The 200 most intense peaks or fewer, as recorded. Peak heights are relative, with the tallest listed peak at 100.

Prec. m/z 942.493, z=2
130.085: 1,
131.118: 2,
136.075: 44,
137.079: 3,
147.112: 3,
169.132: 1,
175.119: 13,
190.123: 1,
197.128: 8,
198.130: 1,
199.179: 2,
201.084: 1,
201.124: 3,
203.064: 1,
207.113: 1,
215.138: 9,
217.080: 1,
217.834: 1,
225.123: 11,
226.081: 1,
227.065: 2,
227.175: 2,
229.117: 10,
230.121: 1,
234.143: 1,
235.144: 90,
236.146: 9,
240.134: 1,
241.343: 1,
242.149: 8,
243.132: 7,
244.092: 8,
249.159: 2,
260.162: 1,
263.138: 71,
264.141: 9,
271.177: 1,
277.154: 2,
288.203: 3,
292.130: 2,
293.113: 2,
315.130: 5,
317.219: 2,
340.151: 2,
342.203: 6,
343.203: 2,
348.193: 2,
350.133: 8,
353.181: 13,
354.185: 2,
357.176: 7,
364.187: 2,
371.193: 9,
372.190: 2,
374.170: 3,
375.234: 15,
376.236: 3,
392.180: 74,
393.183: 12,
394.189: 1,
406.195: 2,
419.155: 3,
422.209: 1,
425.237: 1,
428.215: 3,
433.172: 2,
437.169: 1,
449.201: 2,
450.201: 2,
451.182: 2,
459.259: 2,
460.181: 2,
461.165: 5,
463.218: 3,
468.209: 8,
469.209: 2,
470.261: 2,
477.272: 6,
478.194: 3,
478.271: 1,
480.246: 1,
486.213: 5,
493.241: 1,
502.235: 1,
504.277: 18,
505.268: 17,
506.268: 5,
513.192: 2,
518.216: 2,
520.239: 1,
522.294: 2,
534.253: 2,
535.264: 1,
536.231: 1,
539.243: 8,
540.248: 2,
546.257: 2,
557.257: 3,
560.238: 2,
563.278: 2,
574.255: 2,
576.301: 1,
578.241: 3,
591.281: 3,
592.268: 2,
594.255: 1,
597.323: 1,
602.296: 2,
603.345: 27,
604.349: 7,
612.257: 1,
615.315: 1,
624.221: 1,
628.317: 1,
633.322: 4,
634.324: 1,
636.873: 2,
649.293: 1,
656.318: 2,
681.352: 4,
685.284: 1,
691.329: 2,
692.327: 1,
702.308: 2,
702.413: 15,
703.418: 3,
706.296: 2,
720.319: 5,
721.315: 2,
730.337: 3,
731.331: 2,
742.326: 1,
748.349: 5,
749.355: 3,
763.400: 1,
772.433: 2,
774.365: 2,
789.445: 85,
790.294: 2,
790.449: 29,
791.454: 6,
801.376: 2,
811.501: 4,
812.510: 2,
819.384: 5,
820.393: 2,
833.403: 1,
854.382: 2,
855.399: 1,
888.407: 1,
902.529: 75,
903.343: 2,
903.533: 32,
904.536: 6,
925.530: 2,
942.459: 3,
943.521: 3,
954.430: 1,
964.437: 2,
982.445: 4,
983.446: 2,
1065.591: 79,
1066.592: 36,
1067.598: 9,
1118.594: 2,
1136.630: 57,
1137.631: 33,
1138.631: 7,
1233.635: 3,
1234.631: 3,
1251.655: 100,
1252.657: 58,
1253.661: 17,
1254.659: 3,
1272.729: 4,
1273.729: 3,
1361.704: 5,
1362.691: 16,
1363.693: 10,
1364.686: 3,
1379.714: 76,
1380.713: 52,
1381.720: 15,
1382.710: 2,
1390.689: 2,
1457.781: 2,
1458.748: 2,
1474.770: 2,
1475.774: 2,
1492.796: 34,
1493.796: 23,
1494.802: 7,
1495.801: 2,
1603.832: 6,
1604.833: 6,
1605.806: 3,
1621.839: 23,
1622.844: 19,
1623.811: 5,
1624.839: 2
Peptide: YVELQDAYISVVESLR (almost certain)
Modified residues: none | Elemental formula: C85H134N20O28 | Intensity explained: 88% | Bond coverage: 14 of 15 | From protein: CTP synthase (pyrG, A0ABN3ZDM4) | Location: 299-314 | Taxon: Bacillus atrophaeus | Precursor neutral mass: 1882.971 Da
Fragment ions: 175.119 y1 | 288.203 y2 | 375.234 y3 | 504.277 y4 | 603.345 y5 | 702.413 y6 | 789.445 y7 | 902.529 y8 | 1065.591 y9 | 1136.630 y10 | 1251.655 y11 | 1379.714 y12 | 1492.796 y13 | 1621.839 y14 | 263.138 b2 | 392.180 b3 | 505.268 b4 | 633.322 b5 | 748.349 b6 | 819.384 b7 | 982.445 b8 | 271.177 y2-NH3 | 1233.635 y11-H2O | 1234.631 y11-NH3 | 1361.704 y12-H2O | 681.352 y12-H2O++ | 1475.774 y13-NH3 | 1603.832 y14-H2O | 374.170 b3-H2O | 615.315 b5-H2O | 730.337 b6-H2O | 801.376 b7-H2O | 964.437 b8-H2O | 1362.691 b12-H2O | 235.144 a2 | 364.187 a3 | 477.272 a4 | 201.124 internal IS | 215.138 internal EL-CO | 217.080 internal ES | 225.123 internal EL-H2O | 229.117 internal VE | 242.149 internal LQ | 243.132 internal EL | 244.092 internal QD | 249.159 internal YI-CO | 277.154 internal YI | 315.130 internal QDA | 342.203 internal VEL | 348.193 internal AYI | 350.133 internal DAY | 353.181 internal ELQ-H2O | 357.176 internal LQD | 371.193 internal ELQ | 428.215 internal LQDA | 463.218 internal DAYI | 470.261 internal VELQ | 478.194 internal QDAY | 136.075 imm. Y | 137.079 imm. Y 13C | 230.121 internal VE 13C | 236.146 a2 13C | 264.141 b2 13C | 343.203 internal VEL 13C | 354.185 internal ELQ-H2O 13C | 376.236 y3 13C | 393.183 b3 13C | 394.189 b3 13C2 | 478.271 a4 13C | 506.268 b4 13C | 604.349 y5 13C | 634.324 b5 13C | 703.418 y6 13C | 749.355 b6 13C | 790.449 y7 13C | 791.454 y7 13C2 | 820.393 b7 13C | 903.533 y8 13C | 904.536 y8 13C2 | 983.446 b8 13C | 1066.592 y9 13C | 1067.598 y9 13C2 | 1137.631 y10 13C | 1138.631 y10 13C2 | 1252.657 y11 13C | 1253.661 y11 13C2 | 1254.659 y11 13C3 | 1363.693 b12-H2O 13C | 1364.686 b12-H2O 13C2 | 1380.713 y12 13C | 1381.720 y12 13C2 | 1493.796 y13 13C | 1494.802 y13 13C2 | 1495.801 y13 13C3 | 1604.833 y14-H2O 13C | 1622.844 y14 13C

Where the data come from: Species of origin: Bacillus atrophaeus ATCC 9372. Digestion protease: trypsin. MS/MS acquired on Q Exactive HF.